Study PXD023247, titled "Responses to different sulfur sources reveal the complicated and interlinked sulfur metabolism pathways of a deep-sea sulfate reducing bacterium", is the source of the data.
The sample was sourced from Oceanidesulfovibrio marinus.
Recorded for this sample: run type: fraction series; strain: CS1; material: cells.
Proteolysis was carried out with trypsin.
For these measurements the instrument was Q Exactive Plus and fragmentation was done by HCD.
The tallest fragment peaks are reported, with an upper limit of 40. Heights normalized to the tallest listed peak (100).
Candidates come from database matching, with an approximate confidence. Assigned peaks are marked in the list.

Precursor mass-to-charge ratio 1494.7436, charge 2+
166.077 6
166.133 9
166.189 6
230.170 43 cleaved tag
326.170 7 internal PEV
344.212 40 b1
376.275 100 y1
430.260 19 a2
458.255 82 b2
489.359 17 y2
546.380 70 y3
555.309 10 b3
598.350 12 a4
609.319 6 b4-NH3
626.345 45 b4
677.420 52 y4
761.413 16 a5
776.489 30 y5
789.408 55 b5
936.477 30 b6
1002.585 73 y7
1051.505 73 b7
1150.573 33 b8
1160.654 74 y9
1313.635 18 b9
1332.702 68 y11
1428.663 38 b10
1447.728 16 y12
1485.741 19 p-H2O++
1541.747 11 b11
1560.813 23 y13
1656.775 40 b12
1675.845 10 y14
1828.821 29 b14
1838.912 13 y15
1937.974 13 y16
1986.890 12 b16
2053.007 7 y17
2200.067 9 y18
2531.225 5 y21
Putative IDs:
- [TMT6plex]-NNPAYFDVYDIDGDGTPEVMGIK[TMT6plex] (99%)
PTMs: a TMT 6/10/11-plex tag on the N-terminus and a TMT 6/10/11-plex tag on K23; Formula: C128[13C]8H204N28[15N]2O43S; Theoretical neutral mass: 2987.4628 Da; Error: +3.3 ppm; Share of listed intensity explained: 98%; Cleavages seen: 19 of 22; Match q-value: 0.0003